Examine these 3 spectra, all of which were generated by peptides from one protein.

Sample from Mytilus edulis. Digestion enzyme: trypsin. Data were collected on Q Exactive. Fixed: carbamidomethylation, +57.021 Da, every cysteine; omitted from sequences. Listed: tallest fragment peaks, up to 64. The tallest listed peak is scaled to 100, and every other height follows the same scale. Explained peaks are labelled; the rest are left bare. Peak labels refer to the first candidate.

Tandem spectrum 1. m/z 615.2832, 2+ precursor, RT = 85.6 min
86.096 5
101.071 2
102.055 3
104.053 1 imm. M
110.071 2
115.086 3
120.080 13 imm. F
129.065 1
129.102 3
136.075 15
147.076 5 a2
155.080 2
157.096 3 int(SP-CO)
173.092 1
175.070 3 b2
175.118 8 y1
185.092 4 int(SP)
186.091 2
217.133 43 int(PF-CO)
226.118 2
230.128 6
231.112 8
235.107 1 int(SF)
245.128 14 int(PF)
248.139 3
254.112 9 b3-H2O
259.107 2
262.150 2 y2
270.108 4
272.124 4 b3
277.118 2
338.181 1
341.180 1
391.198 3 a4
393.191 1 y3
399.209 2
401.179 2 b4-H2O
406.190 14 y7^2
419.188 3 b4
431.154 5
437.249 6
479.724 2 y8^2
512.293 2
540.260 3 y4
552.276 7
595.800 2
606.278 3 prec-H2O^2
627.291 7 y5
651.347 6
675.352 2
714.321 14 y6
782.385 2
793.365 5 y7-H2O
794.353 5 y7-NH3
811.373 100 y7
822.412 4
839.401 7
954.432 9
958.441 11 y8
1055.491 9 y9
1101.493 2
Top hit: SSPFPSSFMSR (99%)

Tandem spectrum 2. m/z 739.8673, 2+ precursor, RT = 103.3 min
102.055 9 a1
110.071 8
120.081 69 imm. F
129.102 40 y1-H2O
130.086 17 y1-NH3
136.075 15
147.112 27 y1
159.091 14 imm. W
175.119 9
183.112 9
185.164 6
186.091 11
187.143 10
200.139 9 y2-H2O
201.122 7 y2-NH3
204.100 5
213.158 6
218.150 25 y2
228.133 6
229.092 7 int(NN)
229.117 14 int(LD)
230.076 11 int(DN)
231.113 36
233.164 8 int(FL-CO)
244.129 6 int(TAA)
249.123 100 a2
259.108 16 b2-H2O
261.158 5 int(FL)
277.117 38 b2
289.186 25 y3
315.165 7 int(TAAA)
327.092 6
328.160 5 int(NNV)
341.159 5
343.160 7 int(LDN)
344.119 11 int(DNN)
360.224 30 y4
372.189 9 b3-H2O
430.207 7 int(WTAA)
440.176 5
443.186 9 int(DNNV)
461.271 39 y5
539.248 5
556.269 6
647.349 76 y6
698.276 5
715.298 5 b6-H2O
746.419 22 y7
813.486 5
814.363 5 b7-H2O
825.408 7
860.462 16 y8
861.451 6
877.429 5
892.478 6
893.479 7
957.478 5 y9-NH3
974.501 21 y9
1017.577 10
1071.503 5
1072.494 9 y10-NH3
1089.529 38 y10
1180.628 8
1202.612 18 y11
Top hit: EFLDNNVWTAAAK (99%)

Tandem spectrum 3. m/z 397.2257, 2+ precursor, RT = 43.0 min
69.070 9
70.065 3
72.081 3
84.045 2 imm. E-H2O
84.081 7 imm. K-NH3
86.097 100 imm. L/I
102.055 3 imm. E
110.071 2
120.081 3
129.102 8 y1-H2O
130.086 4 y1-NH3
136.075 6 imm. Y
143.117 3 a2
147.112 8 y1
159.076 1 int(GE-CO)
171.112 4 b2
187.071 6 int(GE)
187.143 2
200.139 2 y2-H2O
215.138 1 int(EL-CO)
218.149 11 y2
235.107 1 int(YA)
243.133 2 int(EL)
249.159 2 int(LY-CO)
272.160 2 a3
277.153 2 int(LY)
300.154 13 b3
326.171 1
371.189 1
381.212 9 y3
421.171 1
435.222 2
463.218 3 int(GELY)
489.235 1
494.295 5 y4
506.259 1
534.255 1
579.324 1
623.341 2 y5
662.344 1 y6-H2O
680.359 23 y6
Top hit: IGELYAK (99%)

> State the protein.
Amine oxidase (MEDL_63363, A0A8S3VA73).

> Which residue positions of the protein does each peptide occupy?
EFLDNNVWTAAAK (675-687), IGELYAK (773-779), SSPFPSSFMSR (883-893).

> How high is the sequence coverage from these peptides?
Together they cover 31 out of 926 residues (3%).